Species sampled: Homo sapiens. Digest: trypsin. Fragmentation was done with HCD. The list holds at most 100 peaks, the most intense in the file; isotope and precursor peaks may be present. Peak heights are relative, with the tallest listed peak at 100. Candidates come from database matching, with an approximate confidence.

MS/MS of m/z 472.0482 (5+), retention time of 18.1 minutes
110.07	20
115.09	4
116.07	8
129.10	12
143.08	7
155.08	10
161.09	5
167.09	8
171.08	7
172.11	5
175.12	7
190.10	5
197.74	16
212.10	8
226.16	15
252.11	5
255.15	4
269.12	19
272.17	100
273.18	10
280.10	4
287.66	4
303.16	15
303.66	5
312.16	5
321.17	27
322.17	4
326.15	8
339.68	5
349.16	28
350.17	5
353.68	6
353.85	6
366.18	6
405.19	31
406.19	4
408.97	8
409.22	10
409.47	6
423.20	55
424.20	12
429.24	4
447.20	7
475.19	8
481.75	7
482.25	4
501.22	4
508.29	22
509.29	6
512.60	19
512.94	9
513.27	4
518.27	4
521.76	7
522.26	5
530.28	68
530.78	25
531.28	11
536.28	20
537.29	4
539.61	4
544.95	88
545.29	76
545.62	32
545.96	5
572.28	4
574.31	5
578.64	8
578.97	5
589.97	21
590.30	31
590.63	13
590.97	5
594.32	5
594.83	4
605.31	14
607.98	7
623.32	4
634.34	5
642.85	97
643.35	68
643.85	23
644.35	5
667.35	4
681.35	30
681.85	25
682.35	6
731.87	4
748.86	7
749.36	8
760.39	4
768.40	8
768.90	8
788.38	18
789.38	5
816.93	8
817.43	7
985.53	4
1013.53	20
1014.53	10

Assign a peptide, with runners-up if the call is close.
PGGGPGLSTPGGHPKPPHRGGGEPR (confidence 99%)

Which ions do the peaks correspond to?
y1 (175.12); y2 (272.17); y6 (572.28); y9 2+ (481.75); y10 2+ (530.28); y10 3+ (353.85); y11 2+ (594.32); y12 2+ (642.85); y15 2+ (768.40); y15 3+ (512.60); y16 2+ (816.93); y16 3+ (544.95); y17 3+ (578.64); b2 (155.08); b3 (212.10); b4 (269.12); b5 (366.18); b6 (423.20); b7 (536.28); b8 (623.32); y2-NH3 (255.15); y10-NH3 2+ (521.76); y12-NH3 2+ (634.34); b6-H2O (405.19); b7-H2O (518.27); b8-H2O (605.31); a7 (508.29); PK internal (226.16); GGH internal (252.11); PGGH internal (349.16); PGGHPK internal (574.31); imm. H (110.07); y2 13C (273.18); PGGH internal 13C (350.17); b6-H2O 13C (406.19); b6 13C (424.20); y9 2+ 13C (482.25); a7 13C (509.29); y15 3+ 13C (512.94); y15 3+ 13C2 (513.27); y10-NH3 2+ 13C (522.26); y10 2+ 13C (530.78); y10 2+ 13C2 (531.28); b7 13C (537.29); y16 3+ 13C (545.29); y16 3+ 13C2 (545.62); y16 3+ 13C3 (545.96); y17 3+ 13C (578.97); y11 2+ 13C (594.83); y12 2+ 13C (643.35); y12 2+ 13C2 (643.85); y12 2+ 13C3 (644.35); y15 2+ 13C (768.90); y16 2+ 13C (817.43)